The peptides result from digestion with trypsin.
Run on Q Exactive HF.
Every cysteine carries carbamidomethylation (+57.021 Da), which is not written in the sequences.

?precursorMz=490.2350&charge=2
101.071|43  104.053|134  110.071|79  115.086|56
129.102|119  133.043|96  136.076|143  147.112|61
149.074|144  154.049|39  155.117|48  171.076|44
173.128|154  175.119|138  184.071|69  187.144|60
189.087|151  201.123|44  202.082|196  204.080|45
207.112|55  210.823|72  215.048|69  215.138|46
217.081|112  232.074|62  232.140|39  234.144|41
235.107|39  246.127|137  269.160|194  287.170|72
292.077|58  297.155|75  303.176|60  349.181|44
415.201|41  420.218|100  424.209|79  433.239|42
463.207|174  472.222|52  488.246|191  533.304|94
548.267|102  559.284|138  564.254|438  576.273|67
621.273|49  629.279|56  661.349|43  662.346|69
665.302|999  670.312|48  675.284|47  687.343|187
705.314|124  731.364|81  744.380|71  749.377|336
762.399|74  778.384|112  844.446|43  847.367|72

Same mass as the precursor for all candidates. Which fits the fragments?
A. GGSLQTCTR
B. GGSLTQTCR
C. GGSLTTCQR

C = GGSLTTCQR. Matched b and y ions per candidate: 4 for A, 5 for B and 7 for C.

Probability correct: 0.99
Peaks accounted for: 665.302 is y5; 564.254 is y4; 202.082 is b3; 463.207 is y3; 175.119 is y1; 778.384 is y6; 133.043 is immonium C(cam); 424.209 is y7-H2O^2; 297.155 is b4-H2O; 184.071 is b3-H2O; 303.176 is y2; 101.071 is immonium Q
Probably mixed in: MCQAPSER, charge 2, m/z 489.71; its peaks: 292.077 is b2; 488.246 is y4; 559.284 is y5; 687.343 is y6; 847.367 is y7